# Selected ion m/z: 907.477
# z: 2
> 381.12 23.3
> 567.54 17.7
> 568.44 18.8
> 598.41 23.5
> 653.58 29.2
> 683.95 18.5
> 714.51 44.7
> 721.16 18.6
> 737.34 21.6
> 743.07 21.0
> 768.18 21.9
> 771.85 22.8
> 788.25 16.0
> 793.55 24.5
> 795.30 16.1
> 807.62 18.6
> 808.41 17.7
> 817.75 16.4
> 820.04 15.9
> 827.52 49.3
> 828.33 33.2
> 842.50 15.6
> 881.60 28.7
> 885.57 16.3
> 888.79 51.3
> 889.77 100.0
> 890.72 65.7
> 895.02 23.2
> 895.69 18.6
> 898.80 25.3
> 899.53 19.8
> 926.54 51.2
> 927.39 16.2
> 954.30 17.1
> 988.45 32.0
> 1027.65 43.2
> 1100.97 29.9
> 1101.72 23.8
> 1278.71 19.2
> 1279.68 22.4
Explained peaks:
ion	m/z
y6	714.51
y7	827.52
y8	926.54
y9	1027.65
y11	1278.71
y14++	807.62
p-H2O++	898.80
y7 iso1	828.33
y8 iso1	927.39
Candidate: TVAYTNHTVLPEALER
Conf.: very strong
Lower-ranked matches: none
Mods: none
Formula: C80H128N22O26
Monoisotopic mass: 1812.9370 Da
Explained intensity: 27%
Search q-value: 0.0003
Source protein: Alpha-1,4 glucan phosphorylase (KP509_11G073600, A0A8T2TR40)
Species: Ceratopteris richardii
Measured neutral mass: 1812.939 Da
Residues whose order the peaks leave open: T1-V2, A3-T5, N6-H7, P11-R16

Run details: Organism(s): Ceratopteris richardii. The sample: run type: fraction series; material: frond extract; extract: native extract, size exclusion chromatography. Proteolysis: trypsin. Instrument used: Orbitrap Fusion. Fragment tolerance: 0.5 m/z.